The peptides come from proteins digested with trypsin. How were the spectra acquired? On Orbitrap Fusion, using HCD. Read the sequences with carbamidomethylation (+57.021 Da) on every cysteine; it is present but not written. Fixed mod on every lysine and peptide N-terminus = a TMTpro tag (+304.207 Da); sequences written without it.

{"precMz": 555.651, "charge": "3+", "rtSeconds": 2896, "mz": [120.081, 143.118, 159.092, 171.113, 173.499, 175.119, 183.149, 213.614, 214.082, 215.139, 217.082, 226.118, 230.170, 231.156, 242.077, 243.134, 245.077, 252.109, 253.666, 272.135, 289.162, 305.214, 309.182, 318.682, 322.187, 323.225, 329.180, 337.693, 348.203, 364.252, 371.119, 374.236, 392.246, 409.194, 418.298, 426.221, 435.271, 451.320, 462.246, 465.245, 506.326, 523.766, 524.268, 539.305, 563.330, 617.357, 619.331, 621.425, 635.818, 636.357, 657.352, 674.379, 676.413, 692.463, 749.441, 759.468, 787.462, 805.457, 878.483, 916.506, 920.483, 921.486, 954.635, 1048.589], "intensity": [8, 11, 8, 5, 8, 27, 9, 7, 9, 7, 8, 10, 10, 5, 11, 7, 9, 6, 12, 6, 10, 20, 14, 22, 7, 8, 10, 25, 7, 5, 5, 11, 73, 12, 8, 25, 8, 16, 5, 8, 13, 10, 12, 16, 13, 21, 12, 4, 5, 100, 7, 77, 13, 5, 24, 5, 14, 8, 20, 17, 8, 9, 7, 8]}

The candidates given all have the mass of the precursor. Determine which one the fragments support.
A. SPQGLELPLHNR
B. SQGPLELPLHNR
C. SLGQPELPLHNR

Option A. Matching the b and y ions to the spectrum gives 15 for A, 13 for B and 12 for C.

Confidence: near certain
Peak labels: 175.12 -> y1; 289.16 -> y2; 426.22 -> y3; 213.61 -> y3^2+; 539.31 -> y4; 636.36 -> y5; 318.68 -> y5^2+; 749.44 -> y6; 878.48 -> y7; 1048.59 -> y9; 392.25 -> b1; 617.36 -> b3; 674.38 -> b4; 787.46 -> b5; 916.51 -> b6; 272.14 -> y2-17; 409.19 -> y3-17; 619.33 -> y5-17; 657.35 -> b4-17; 364.25 -> a1; 759.47 -> a5; 143.12 -> GL-28 internal; 171.11 -> GL internal; 215.14 -> LE-28 internal; 226.12 -> PQ internal; 243.13 -> LE internal; 252.11 -> HN internal; 348.20 -> PLH internal; 462.25 -> PLHN internal; 305.21 -> whole tag